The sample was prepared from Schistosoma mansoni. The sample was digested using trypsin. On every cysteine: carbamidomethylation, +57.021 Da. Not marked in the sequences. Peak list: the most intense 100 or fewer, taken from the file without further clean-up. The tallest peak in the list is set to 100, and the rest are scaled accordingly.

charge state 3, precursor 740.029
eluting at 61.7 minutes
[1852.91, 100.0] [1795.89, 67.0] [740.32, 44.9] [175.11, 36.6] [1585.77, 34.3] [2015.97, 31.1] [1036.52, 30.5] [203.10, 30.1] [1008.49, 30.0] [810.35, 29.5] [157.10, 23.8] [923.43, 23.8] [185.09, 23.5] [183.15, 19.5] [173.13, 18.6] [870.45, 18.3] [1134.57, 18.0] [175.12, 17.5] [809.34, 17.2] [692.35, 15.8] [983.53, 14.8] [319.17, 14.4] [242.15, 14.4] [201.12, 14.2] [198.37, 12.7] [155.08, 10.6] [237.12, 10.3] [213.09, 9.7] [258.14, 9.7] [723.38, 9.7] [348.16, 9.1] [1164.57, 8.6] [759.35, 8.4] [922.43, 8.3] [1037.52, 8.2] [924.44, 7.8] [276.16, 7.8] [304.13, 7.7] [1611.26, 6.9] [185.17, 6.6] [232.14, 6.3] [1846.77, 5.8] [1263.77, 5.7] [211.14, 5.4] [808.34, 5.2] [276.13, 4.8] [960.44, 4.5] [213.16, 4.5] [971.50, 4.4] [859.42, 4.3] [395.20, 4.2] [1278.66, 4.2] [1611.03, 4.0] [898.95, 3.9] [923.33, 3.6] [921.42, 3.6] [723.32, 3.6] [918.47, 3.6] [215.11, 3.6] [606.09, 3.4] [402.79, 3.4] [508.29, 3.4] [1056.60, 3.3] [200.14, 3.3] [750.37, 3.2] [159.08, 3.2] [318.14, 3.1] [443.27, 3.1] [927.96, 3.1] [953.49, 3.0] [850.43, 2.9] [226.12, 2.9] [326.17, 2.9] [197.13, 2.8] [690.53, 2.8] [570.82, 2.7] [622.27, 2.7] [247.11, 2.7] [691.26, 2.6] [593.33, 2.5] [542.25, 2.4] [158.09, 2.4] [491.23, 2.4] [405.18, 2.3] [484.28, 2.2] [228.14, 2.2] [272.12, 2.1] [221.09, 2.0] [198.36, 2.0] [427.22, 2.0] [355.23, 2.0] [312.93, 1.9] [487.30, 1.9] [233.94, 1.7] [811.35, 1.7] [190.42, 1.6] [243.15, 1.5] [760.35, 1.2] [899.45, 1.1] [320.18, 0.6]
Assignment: TTYGPLSDEDRIFTNLYGR (0.99)
Formula: C98H148N26O33 | Backbone bonds with an ion: 12 of 18 | From protein: NADH dehydrogenase [ubiquinone] flavoprotein 1, mitochondrial (A0A3Q0KC95) | Species: Schistosoma mansoni | Observed mass: 2217.065 Da
Peaks accounted for: internal-GP (155.08) | y1-NH3 (158.09) | internal-LS-CO (173.13) | a2 (175.11) | y1 (175.12) | internal-PL-CO (183.15) | b2-H2O (185.09) | internal-NL-CO (200.14) | internal-LS (201.12) | b2 (203.10) | internal-PL (211.14) | y2-NH3 (215.11) | internal-YG (221.09) | internal-NL (228.14) | y2 (232.14) | internal-YGP (318.14) | b3-H2O (348.16) | y3 (395.20) | b4-H2O (405.18) | y4 (508.29) | internal-PLSDE (542.25) | y11^2 (692.35) | y6 (723.38) | y7 (870.45) | y8 (983.53) | y17^2 (1008.49) | y13 (1585.77) | y15 (1795.89) | y16 (1852.91) | y17 (2015.97)